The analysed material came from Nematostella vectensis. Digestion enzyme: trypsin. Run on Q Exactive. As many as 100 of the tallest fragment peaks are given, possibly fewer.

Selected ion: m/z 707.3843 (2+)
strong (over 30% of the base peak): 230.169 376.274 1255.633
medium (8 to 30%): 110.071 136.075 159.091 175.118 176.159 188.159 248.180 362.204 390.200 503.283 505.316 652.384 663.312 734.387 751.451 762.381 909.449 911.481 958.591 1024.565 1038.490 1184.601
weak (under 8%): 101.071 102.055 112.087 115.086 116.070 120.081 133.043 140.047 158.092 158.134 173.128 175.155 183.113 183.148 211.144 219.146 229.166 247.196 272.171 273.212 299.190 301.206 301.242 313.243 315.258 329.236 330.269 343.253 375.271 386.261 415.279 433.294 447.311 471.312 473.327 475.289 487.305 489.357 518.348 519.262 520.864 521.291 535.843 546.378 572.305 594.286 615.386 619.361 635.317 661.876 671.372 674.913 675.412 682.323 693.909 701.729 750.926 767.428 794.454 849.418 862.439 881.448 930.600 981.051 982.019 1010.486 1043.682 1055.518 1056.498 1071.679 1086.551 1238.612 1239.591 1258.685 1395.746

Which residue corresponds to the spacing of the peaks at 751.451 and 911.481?
For a gap of 160.030, the match is cysteine (C) with carbamidomethylation, with residue mass 160.031.

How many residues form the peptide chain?
7 amino acid residues.

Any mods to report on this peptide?
Yes; a TMT 6/10/11-plex tag on the N-terminus, carbamidomethylation on C1, carbamidomethylation on C3 and a TMT 6/10/11-plex tag on K7.

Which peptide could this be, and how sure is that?
[+229.1629]-C[+57.0215]LC[+57.0215]VFEK[+229.1629]
Estimated confidence: 0.99

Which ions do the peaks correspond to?
230.17 cleaved tag, 376.27 y1, 390.20 b1, 663.31 b3, 762.38 b4, 652.38 y3, 362.20 a1, 911.48 y5, 505.32 y2, 503.28 b2, 1038.49 b6, 909.45 b5, 734.39 a4, 751.45 y4, 1024.57 y6, 635.32 a3, 475.29 a2, 120.08 F immonium, 881.45 a5, 133.04 C(cam) immonium, 102.06 E immonium, 487.31 y2-H2O